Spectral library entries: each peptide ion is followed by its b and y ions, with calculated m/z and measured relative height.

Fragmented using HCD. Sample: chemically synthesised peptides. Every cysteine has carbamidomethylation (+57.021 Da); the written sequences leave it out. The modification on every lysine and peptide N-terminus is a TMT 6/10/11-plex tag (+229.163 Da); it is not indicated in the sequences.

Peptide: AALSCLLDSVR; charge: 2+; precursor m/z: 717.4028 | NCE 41
175.119	64	y1
274.187	8	y2
301.207	38	b1
361.219	100	y3
372.244	40	b2
476.246	6	y4
485.328	27	b3
572.361	19	b4
589.330	3	y5
702.414	6	y6
732.391	38	b5
845.475	21	b6
862.445	4	y7
949.477	11	y8
958.559	6	b7
1062.561	8	y9
1073.586	17	b8
1133.598	12	y10
1160.618	2	b9

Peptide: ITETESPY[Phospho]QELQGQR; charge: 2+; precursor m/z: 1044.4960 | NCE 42
175.119	75	y1
303.178	13	y2
343.254	100	b1
360.199	47	y3
444.302	41	b2
488.258	24	y4
573.345	64	b3
601.342	51	y5
674.392	33	b4
730.384	13	y6
803.435	54	b5
858.443	12	y7
890.467	47	b6
1198.525	12	y9
1230.549	4	b8
1285.557	9	y10

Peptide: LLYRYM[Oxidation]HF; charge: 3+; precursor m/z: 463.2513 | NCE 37
166.086	60	y1
303.145	27	y2
343.254	40	b1
388.255	100	b4^2
450.181	1	y3
456.338	33	b2
469.787	53	b5^2
543.304	24	b6^2
611.834	4	b7^2
619.402	15	b3
775.503	2	b4
938.566	3	b5
1085.602	2	b6